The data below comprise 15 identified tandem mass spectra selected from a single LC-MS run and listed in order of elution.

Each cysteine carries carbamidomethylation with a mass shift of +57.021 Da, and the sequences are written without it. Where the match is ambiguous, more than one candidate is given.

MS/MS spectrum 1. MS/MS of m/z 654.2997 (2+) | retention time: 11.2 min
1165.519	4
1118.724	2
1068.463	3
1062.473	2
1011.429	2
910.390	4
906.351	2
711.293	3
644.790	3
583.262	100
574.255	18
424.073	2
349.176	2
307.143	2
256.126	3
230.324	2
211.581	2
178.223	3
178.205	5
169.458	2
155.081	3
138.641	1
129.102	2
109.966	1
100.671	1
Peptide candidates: {"AAPGTAQSDTTCK": 0.99}
Monoisotopic mass: 1306.5823 Da | Precursor mass error: +1.9 ppm | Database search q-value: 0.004 | Residues the ladder does not order: A6-Q7, S8-T11, C12-K13
Marked peaks: 129.102 = y1-H2O; 155.081 = int PG; 256.126 = int PGT; 307.143 = y2; 574.255 = y11-H2O++; 583.262 = y11++; 711.293 = y6; 910.390 = y8; 1011.429 = y9; 1068.463 = y10; 1165.519 = y11

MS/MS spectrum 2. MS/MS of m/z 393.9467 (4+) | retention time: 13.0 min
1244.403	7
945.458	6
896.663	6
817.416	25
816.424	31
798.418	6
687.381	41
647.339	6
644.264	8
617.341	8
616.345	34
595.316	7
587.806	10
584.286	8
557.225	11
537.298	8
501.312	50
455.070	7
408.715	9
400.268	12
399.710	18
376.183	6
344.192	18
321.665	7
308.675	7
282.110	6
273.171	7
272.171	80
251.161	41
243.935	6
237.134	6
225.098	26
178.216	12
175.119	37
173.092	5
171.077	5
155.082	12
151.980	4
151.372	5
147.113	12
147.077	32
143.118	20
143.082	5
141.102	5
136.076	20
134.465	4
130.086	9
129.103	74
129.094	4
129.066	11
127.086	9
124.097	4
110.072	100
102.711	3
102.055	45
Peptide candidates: {"SSSHTSGIEADTKPR": 0.99}
Monoisotopic mass: 1571.7540 Da | Precursor mass error: +2.4 ppm | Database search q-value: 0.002 | Residues the ladder does not order: S1-H4, T5-G7
Marked peaks: 102.055 = imm(E); 110.072 = imm(H); 147.077 = a2; 175.119 = y1; 225.098 = int SH; 251.161 = y4++; 272.171 = y2; 273.171 = y2 isotope; 308.675 = y5++; 344.192 = y6++; 399.710 = y7-H2O++; 400.268 = y3; 408.715 = y7++; 501.312 = y4; 587.806 = y11++; 616.345 = y5; 617.341 = y5 isotope; 644.264 = b7; 647.339 = y12-H2O++; 687.381 = y6; 798.418 = y7-H2O; 816.424 = y7; 817.416 = y7 isotope

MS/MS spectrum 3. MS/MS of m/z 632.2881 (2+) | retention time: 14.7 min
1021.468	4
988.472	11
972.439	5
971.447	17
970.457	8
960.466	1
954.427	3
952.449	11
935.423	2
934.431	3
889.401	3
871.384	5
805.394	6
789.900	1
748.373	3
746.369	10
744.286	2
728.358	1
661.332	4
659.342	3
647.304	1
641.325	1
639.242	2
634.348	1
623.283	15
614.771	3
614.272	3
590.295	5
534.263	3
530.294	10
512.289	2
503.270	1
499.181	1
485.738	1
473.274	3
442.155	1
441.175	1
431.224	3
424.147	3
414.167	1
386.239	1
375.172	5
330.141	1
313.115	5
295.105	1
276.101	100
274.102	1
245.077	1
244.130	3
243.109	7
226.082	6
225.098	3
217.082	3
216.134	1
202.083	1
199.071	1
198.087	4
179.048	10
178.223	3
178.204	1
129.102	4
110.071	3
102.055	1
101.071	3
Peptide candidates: {"QNSEGSASKVPC": 0.99}
Monoisotopic mass: 1262.5561 Da | Precursor mass error: +4.4 ppm | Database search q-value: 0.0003 | Residues the ladder does not order: Q1-N2
Marked peaks: 101.071 = a1; 102.055 = imm(E); 179.048 = y1; 199.071 = int SE-H2O; 202.083 = int NS; 216.134 = int SK; 217.082 = int SE; 225.098 = b2-H2O; 226.082 = b2-NH3; 243.109 = b2; 274.102 = int SEG; 276.101 = y2; 313.115 = b3-NH3; 330.141 = b3; 375.172 = y3; 386.239 = int ASKV; 441.175 = b4-H2O; 442.155 = b4-NH3; 485.738 = b10-H2O++; 499.181 = b5-NH3; 503.270 = y4; 534.263 = b11-H2O++; 590.295 = y5; 623.283 = parent-H2O++; 661.332 = y6; 744.286 = b8-NH3; 748.373 = y7; 805.394 = y8; 871.384 = b9-H2O; 889.401 = b9; 934.431 = y9; 935.423 = y9 isotope; 960.466 = a10; 970.457 = b10-H2O; 971.447 = b10-NH3; 972.439 = b10-NH3 isotope; 988.472 = b10; 1021.468 = y10

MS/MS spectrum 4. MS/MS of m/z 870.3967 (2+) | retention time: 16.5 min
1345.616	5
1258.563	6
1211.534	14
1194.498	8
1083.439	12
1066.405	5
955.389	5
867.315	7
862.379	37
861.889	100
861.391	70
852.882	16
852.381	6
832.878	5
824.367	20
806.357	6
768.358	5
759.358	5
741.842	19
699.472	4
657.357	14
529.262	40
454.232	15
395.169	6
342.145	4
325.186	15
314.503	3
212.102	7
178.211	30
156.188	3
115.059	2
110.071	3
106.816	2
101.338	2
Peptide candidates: {"QEHSGSEEAQKPNLEG": 0.99}
Monoisotopic mass: 1738.7758 Da | Precursor mass error: +1.7 ppm | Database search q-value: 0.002 | Residues the ladder does not order: G5-A9, P12-L14
Marked peaks: 110.071 = imm(H); 212.102 = int PN; 325.186 = int PNL; 395.169 = b3; 454.232 = int PNLE; 529.262 = y5; 657.357 = y6; 741.842 = y14++; 759.358 = b14-H2O++; 768.358 = b14++; 806.357 = y15++; 824.367 = b15-NH3++; 832.878 = b15++; 861.391 = parent-H2O++; 861.889 = parent-NH3++; 862.379 = parent-NH3++ isotope; 867.315 = b8-NH3; 955.389 = b9; 1066.405 = b10-NH3; 1083.439 = b10; 1194.498 = b11-NH3; 1211.534 = b11; 1258.563 = y12; 1345.616 = y13

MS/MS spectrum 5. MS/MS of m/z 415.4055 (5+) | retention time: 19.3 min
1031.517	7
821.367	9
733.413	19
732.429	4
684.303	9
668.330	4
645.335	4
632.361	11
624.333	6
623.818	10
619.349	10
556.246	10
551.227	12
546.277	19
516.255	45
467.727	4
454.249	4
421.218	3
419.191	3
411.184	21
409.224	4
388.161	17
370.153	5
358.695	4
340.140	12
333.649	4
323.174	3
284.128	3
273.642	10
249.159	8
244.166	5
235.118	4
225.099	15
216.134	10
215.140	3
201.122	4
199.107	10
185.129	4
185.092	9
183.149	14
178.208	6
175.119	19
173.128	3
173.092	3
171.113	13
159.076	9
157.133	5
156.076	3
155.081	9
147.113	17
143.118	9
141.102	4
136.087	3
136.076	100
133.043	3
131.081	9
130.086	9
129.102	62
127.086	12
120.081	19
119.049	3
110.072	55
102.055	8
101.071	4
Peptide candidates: {"HSYYYISKPIHQHEDR": 0.99}
Monoisotopic mass: 2071.9864 Da | Precursor mass error: +2.3 ppm | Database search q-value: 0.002 | Residues the ladder does not order: H1-S2, Y5-I6, S7-K8, E14-D15
Marked peaks: 101.071 = imm(Q); 102.055 = imm(E); 110.072 = imm(H); 136.076 = imm(Y); 173.128 = int IS-CO; 175.119 = y1; 201.122 = int IS; 216.134 = int SK; 225.099 = b2; 333.649 = y5-H2O++; 370.153 = b3-H2O; 388.161 = b3; 411.184 = y6++; 419.191 = y3; 467.727 = y7++; 516.255 = y8++; 551.227 = b4; 556.246 = y4; 623.818 = y10++; 684.303 = y5; 821.367 = y6; 1031.517 = y8

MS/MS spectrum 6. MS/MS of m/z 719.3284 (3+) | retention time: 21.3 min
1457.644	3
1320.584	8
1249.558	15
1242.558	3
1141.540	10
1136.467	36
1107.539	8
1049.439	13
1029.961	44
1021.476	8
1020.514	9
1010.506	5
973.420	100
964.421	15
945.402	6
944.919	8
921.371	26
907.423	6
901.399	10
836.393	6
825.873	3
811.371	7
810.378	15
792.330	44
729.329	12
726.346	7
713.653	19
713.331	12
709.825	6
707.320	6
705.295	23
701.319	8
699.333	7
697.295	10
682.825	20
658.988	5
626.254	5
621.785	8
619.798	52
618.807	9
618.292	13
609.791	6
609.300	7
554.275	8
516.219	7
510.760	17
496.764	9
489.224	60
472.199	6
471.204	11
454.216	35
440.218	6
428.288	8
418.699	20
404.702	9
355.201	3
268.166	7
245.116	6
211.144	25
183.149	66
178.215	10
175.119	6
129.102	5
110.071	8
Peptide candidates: {"PLGSTQDHALSQESSEPGCR": 0.99}
Monoisotopic mass: 2154.9600 Da | Precursor mass error: +1.6 ppm | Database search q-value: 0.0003 | Residues the ladder does not order: T5-D7, S15-E16, P17-C19
Marked peaks: 110.071 = imm(H); 175.119 = y1; 183.149 = a2; 211.144 = b2; 245.116 = y4++; 268.166 = b3; 355.201 = b4; 418.699 = b8++; 454.216 = b9++; 472.199 = y4-NH3; 489.224 = y4; 510.760 = b10++; 516.219 = y9-H2O++; 554.275 = b11++; 609.300 = b12-H2O++; 609.791 = b12-NH3++; 682.825 = b13++; 699.333 = b7; 705.295 = y6; 713.331 = parent-H2O+++; 713.653 = parent-NH3+++; 726.346 = b14++; 729.329 = y13++; 792.330 = y7; 825.873 = b16-NH3++; 836.393 = b8; 901.399 = y16++; 907.423 = b9; 921.371 = y8; 944.919 = y17++; 964.421 = y18-H2O++; 973.420 = y18++; 1020.514 = b10; 1029.961 = y19++; 1049.439 = y9; 1107.539 = b11; 1136.467 = y10; 1249.558 = y11; 1320.584 = y12; 1457.644 = y13

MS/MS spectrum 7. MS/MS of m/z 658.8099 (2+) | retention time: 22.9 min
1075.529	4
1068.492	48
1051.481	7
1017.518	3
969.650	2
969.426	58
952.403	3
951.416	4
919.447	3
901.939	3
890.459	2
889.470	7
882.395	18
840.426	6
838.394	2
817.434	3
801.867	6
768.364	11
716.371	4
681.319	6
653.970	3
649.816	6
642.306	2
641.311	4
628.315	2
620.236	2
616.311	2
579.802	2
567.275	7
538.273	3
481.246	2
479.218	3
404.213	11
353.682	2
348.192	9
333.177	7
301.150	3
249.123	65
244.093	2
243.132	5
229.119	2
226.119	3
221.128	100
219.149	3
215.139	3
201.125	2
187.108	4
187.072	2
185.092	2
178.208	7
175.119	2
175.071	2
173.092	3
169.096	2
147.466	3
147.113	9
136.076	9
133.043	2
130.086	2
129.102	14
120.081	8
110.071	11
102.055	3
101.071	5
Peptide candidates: {"TFVSNSNYAADK": 0.99}
Monoisotopic mass: 1315.6044 Da | Precursor mass error: +0.6 ppm | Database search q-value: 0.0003 | Residues the ladder does not order: T1-F2, N5-S6, A10-D11
Marked peaks: 120.081 = imm(F); 129.102 = y1-H2O; 130.086 = y1-NH3; 136.076 = imm(Y); 147.113 = y1; 169.096 = int VS-H2O; 187.072 = int AD; 187.108 = int VS; 221.128 = a2; 249.123 = b2; 301.150 = int VSN; 333.177 = y3; 348.192 = b3; 404.213 = y4; 567.275 = y5; 681.319 = y6; 882.395 = y8; 951.416 = y9-H2O; 952.403 = y9-NH3; 969.426 = y9; 1068.492 = y10

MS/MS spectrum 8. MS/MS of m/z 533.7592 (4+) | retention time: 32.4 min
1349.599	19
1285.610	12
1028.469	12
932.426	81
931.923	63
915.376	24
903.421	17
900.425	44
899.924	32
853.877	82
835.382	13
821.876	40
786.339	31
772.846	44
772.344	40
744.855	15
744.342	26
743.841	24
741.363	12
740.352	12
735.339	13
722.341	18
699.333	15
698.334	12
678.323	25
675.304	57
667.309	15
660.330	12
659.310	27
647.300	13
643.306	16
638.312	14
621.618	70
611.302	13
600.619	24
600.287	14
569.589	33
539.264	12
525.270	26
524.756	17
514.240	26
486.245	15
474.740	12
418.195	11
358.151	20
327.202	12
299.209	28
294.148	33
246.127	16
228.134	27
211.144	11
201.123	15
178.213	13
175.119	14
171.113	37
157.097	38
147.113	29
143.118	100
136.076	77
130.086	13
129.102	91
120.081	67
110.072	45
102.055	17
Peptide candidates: {"VGIGVYGHPSHLESEFEM[+15.9949]K": 0.99}
Monoisotopic mass: 2131.0044 Da | Precursor mass error: +1.5 ppm | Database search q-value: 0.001 | Residues the ladder does not order: S10-H11, S14-E17
Marked peaks: 102.055 = imm(E); 110.072 = imm(H); 120.081 = imm(F); 129.102 = a2; 130.086 = y1-NH3; 136.076 = imm(Y); 143.118 = int GI-CO; 147.113 = y1; 157.097 = b2; 171.113 = int GI; 228.134 = int GIG; 294.148 = y2; 299.209 = a4; 327.202 = b4; 358.151 = int YGH; 418.195 = y10+++; 569.589 = y14+++; 621.618 = y16+++; 643.306 = y11-CH4SO++; 659.310 = y17+++; 675.304 = y11++; 678.323 = y18+++; 722.341 = y6-CH4SO; 740.352 = y13-CH4SO++; 743.841 = y12++; 744.342 = y12++ isotope; 744.855 = y12++ 2nd isotope; 772.344 = y13++; 772.846 = y13++ isotope; 786.339 = y6; 821.876 = y14-CH4SO++; 853.877 = y14++; 899.924 = y16-CH4SO++; 900.425 = y16-CH4SO++ isotope; 903.421 = y15++; 915.376 = y7; 931.923 = y16++; 932.426 = y16++ isotope; 1028.469 = y8; 1285.610 = y11-CH4SO; 1349.599 = y11

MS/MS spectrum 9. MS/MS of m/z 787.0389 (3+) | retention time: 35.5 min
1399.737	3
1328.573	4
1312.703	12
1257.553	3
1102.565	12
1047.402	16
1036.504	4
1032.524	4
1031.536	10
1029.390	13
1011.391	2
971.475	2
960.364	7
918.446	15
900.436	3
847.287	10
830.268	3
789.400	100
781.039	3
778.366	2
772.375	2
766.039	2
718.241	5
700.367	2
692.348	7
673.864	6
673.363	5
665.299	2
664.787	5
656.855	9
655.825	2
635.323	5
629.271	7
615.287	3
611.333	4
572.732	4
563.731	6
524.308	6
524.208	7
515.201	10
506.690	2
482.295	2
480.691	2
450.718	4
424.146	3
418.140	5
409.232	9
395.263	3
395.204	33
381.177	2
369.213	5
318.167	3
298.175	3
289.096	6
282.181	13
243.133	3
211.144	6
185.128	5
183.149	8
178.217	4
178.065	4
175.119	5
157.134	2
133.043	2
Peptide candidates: {"CQEN[+0.9840]GQELSPIALEPGPEPHR": 0.90}
Monoisotopic mass: 2358.0910 Da | Precursor mass error: +1.6 ppm | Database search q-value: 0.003 | Residues the ladder does not order: C1-Q2, N4-Q6, P10-I11, P17-E18, P19-H20
Marked peaks: 133.043 = a1; 157.134 = int IA-CO; 175.119 = y1; 183.149 = int PI-CO; 185.128 = int IA; 211.144 = int PI; 243.133 = int EL; 282.181 = int PIA; 289.096 = b2; 298.175 = int LSP; 318.167 = y5++; 369.213 = int SPIA; 381.177 = int EPGP; 395.204 = y7++; 395.263 = int PIAL; 409.232 = y3; 418.140 = b3; 450.718 = y8-H2O++; 524.308 = int PIALE; 615.287 = int PGPEPH; 635.323 = y5; 656.855 = y12++; 692.348 = y6; 700.367 = y13++; 718.241 = b6; 772.375 = y7-NH3; 781.039 = parent-H2O+++; 789.400 = y7; 830.268 = b7-NH3; 847.287 = b7; 900.436 = y8-H2O; 918.446 = y8; 960.364 = b8; 971.475 = y18++; 1029.390 = b9-H2O; 1031.536 = y9; 1032.524 = y9 isotope; 1047.402 = b9; 1102.565 = y10; 1257.553 = b11; 1312.703 = y12; 1328.573 = b12; 1399.737 = y13

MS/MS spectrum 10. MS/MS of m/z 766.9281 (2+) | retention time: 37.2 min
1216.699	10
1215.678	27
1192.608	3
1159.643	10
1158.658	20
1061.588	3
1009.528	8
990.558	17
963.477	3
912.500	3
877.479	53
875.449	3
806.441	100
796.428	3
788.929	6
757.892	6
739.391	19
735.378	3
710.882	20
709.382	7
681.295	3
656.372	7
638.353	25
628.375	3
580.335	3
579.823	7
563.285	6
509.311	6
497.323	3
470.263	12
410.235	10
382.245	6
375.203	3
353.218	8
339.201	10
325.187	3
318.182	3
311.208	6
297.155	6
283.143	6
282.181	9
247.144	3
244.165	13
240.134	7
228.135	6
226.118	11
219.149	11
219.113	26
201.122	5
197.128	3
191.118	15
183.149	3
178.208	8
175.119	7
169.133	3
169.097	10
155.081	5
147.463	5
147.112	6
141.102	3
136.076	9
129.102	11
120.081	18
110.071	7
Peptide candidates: {"AFVGPALAPAPAPEPK": 0.99}
Monoisotopic mass: 1531.8399 Da | Precursor mass error: +1.2 ppm | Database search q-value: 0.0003 | Residues the ladder does not order: A1-F2, P11-A12, P13-E14
Marked peaks: 120.081 = imm(F); 129.102 = y1-H2O; 141.102 = int PA-CO; 147.112 = y1; 155.081 = int GP; 169.097 = int PA; 191.118 = a2; 219.113 = b2; 219.149 = int FV-CO; 226.118 = int GPA; 240.134 = int APA; 244.165 = y2; 247.144 = int FV; 282.181 = int PAL; 318.182 = b3; 325.187 = int VGPA; 339.201 = int GPAL; 353.218 = int PALA; 375.203 = b4; 470.263 = y4; 563.285 = int PAPAPE; 579.823 = y12++; 628.375 = a7; 638.353 = y6; 656.372 = b7; 709.382 = y7; 806.441 = y8; 877.479 = y9; 990.558 = y10; 1061.588 = y11; 1158.658 = y12; 1159.643 = y12 isotope; 1215.678 = y13; 1216.699 = y13 isotope

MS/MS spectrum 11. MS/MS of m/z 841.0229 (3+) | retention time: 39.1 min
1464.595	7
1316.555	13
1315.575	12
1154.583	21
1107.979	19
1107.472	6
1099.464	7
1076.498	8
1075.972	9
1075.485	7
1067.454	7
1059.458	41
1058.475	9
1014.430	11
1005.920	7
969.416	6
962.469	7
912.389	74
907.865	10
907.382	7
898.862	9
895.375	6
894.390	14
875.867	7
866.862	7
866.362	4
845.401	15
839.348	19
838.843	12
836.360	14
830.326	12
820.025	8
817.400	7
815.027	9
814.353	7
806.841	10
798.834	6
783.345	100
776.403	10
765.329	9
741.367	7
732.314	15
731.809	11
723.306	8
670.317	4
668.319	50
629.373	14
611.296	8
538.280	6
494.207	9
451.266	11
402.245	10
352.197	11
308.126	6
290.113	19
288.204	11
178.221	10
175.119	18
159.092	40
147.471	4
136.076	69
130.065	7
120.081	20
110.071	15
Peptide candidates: {"GSYWTLHPDSGNM[+15.9949]FEN[+0.9840]GCYLR": 0.99}
Monoisotopic mass: 2520.0474 Da | Precursor mass error: -0.2 ppm | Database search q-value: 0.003 | Residues the ladder does not order: G1-Y3, T5-L6, P8-D9, S10-N12
Marked peaks: 110.071 = imm(H); 120.081 = imm(F); 136.076 = imm(Y); 159.092 = imm(W); 175.119 = y1; 288.204 = y2; 290.113 = b3-H2O; 308.126 = b3; 352.197 = int TLH; 451.266 = y3; 494.207 = b4; 538.280 = int WTLH; 611.296 = y4; 668.319 = y5; 723.306 = b13-NH3++; 731.809 = b13++; 732.314 = b13++ isotope; 783.345 = y6; 806.841 = y14-CH4SO++; 817.400 = a7; 830.326 = y14-NH3++; 838.843 = y14++; 839.348 = y14++ isotope; 845.401 = b7; 894.390 = y7-H2O; 895.375 = y7-NH3; 898.862 = y15-NH3++; 907.382 = y15++; 912.389 = y7; 1005.920 = y17-NH3++; 1014.430 = y17++; 1059.458 = y8; 1075.485 = y18-CH4SO++; 1075.972 = y18-CH4SO++ isotope; 1107.472 = y18++; 1315.575 = b12; 1464.595 = y12

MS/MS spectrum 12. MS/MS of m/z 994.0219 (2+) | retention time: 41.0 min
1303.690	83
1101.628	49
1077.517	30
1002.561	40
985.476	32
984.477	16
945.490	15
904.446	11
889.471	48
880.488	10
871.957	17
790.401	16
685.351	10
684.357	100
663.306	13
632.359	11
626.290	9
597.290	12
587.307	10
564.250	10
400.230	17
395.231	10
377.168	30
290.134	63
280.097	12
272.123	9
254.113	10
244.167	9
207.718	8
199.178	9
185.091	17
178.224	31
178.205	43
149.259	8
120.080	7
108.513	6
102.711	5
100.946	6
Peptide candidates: {"ILPEEHAVLVSDPPLSPSS": 0.90}
Monoisotopic mass: 1986.0310 Da | Precursor mass error: -0.9 ppm | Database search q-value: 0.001 | Residues the ladder does not order: I1-A7, S11-D12, P14-L15, P17-S19
Marked peaks: 185.091 = int SP; 199.178 = a2; 272.123 = y3-H2O; 290.134 = y3; 377.168 = y4; 395.231 = int PPLS; 587.307 = y6; 663.306 = int PEEHAV; 684.357 = y7; 685.351 = y7 isotope; 790.401 = b7; 889.471 = b8; 985.476 = y10; 1002.561 = b9; 1101.628 = b10; 1303.690 = b12

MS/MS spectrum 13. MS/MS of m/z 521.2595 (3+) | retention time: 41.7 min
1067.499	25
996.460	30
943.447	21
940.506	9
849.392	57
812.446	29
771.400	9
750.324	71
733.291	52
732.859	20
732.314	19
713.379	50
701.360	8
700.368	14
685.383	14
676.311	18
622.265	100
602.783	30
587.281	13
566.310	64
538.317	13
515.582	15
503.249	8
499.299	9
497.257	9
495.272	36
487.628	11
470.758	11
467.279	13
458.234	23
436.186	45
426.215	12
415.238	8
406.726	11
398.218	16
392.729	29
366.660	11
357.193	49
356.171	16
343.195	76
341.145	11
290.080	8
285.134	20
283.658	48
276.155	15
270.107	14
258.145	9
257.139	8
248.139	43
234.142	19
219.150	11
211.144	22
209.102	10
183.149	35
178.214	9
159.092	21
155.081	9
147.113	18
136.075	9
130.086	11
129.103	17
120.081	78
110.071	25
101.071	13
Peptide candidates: {"PLFHAFVQWCEK": 0.99}
Monoisotopic mass: 1560.7548 Da | Precursor mass error: +1.2 ppm | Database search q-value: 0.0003 | Residues the ladder does not order: none
Marked peaks: 101.071 = imm(Q); 110.071 = imm(H); 120.081 = imm(F); 129.103 = y1-H2O; 130.086 = y1-NH3; 147.113 = y1; 159.092 = imm(W); 183.149 = a2; 209.102 = int HA; 211.144 = b2; 248.139 = b4++; 257.139 = int FH-CO; 258.145 = y2-H2O; 276.155 = y2; 283.658 = b5++; 285.134 = int FH; 290.080 = int CE; 356.171 = int FHA; 357.193 = b6++; 366.660 = y5-H2O++; 398.218 = int LFH; 406.726 = b7++; 436.186 = y3; 467.279 = a4; 470.758 = b8++; 495.272 = b4; 515.582 = parent-NH3+++; 538.317 = a5; 566.310 = b5; 602.783 = y9++; 622.265 = y4; 676.311 = y10++; 685.383 = a6; 713.379 = b6; 732.314 = y5-H2O; 732.859 = y11++; 733.291 = y5-NH3; 750.324 = y5; 812.446 = b7; 849.392 = y6; 940.506 = b8; 996.460 = y7; 1067.499 = y8

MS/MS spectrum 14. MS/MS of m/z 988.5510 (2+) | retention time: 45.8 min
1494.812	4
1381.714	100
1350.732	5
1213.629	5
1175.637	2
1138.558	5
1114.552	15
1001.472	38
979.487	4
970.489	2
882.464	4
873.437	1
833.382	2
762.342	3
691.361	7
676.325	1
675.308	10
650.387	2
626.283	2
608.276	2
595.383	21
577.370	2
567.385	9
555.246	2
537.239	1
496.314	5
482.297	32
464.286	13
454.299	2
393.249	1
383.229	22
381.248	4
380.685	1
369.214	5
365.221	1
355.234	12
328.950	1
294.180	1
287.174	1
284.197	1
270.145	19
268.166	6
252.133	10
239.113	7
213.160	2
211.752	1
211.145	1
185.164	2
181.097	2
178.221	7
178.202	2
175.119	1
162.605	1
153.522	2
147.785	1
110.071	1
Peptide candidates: {"VLPTAIPAVLPAASPCSSPK": 0.90}
Monoisotopic mass: 1975.0812 Da | Precursor mass error: +3.1 ppm | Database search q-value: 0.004 | Residues the ladder does not order: V1-L2, P3-A5, P7-A8, P11-A12, P15-K20
Marked peaks: 185.164 = a2; 211.145 = int LP; 213.160 = b2; 252.133 = int PTA-H2O; 268.166 = int PAV; 270.145 = int PTA; 284.197 = int AVL; 381.248 = int IPAV; 383.229 = int LPTA; 393.249 = b4-H2O; 454.299 = a5; 464.286 = b5-H2O; 482.297 = b5; 567.385 = a6; 577.370 = b6-H2O; 595.383 = b6; 675.308 = y6; 691.361 = y14++; 762.342 = y7; 833.382 = y8; 882.464 = y18++; 1001.472 = y10; 1114.552 = y11; 1213.629 = y12; 1381.714 = y14; 1494.812 = y15

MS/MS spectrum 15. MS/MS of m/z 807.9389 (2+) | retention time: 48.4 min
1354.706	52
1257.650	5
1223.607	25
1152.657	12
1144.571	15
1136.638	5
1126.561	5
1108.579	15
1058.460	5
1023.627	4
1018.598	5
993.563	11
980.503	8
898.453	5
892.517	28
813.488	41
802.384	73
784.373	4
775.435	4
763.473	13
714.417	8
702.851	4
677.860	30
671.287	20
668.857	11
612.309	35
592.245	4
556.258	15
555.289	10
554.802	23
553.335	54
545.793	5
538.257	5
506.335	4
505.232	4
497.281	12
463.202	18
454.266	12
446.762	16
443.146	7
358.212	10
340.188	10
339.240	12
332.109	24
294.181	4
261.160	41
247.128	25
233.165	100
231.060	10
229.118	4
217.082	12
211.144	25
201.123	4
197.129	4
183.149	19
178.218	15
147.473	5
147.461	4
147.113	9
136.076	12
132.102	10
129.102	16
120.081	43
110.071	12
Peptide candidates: {"IFPIKDVPLETDDL": 0.99}
Monoisotopic mass: 1613.8552 Da | Precursor mass error: +5.0 ppm | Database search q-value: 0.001 | Residues the ladder does not order: I1-F2, K5-D6, P8-L9, T11-D12
Marked peaks: 120.081 = imm(F); 132.102 = y1; 183.149 = int PI-CO; 197.129 = int VP; 211.144 = int PI; 217.082 = int TD; 229.118 = y2-H2O; 231.060 = int DD; 233.165 = a2; 247.128 = y2; 261.160 = b2; 332.109 = int TDD; 339.240 = int PIK; 340.188 = int PLE; 358.212 = b3; 446.762 = b8-H2O++; 454.266 = int PIKD; 463.202 = y4; 553.335 = int PIKDV; 556.258 = int PLETD; 592.245 = y5; 668.857 = y12-H2O++; 671.287 = int PLETDD; 677.860 = y12++; 714.417 = b6; 784.373 = y7-H2O; 802.384 = y7; 813.488 = b7; 892.517 = b8-H2O; 1023.627 = b9; 1126.561 = y10-H2O; 1144.571 = y10; 1152.657 = b10; 1257.650 = y11; 1354.706 = y12

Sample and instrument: Experimental condition: run type: standard; material: synthetic tryptic peptide pool. Spectra from Orbitrap Fusion ETD, fragmentation method HCD. Origin: chemical peptide synthesis.